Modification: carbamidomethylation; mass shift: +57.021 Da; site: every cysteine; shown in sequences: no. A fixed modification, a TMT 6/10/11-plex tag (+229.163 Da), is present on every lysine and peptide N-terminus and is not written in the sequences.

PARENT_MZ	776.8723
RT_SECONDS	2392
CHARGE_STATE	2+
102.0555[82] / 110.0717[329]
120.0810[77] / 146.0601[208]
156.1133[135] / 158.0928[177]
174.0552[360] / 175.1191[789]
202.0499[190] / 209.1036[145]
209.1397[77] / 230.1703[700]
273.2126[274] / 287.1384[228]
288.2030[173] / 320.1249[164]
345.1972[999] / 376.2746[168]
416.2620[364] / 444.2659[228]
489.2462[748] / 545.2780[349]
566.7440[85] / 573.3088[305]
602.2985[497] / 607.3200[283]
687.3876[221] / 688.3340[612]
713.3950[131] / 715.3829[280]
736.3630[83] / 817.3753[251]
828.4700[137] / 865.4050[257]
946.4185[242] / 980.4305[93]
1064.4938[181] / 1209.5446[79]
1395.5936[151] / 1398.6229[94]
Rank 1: DVEDEETW(diox)IR
Match confidence: very likely, 90%
Next best: none
PTMs: dioxidation on W8; Monoisotopic mass: 1551.7256 Da; Precursor error: +2.9 ppm; Share of listed intensity explained: 57%; Protein's organism: Mus musculus
What each peak is: [(345.1972, "b1"), (175.1191, "y1"), (489.2462, "y3-17"), (230.1703, "tag ion"), (688.3340, "b4"), (573.3088, "b3"), (607.3200, "y4"), (865.4050, "y6"), (817.3753, "b5"), (946.4185, "b6"), (444.2659, "b2"), (158.0928, "y1-17"), (288.2030, "y2"), (320.1249, "internal TW(diox)"), (980.4305, "y7"), (736.3630, "y5"), (102.0555, "imm(E)")]

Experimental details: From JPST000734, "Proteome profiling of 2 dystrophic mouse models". The specimen is from Mus musculus. Conditions of this sample: strain: C57BL/6 background; material: tibialis anterior muscle; health: mixed: healthy and Duchenne muscular dystrophy models; multiplexed genotypes: wild type, mdx, mdx52 (3 mice each); fraction: IEF fraction 06. Digestion: trypsin. Spectra were recorded on Q Exactive using HCD fragmentation.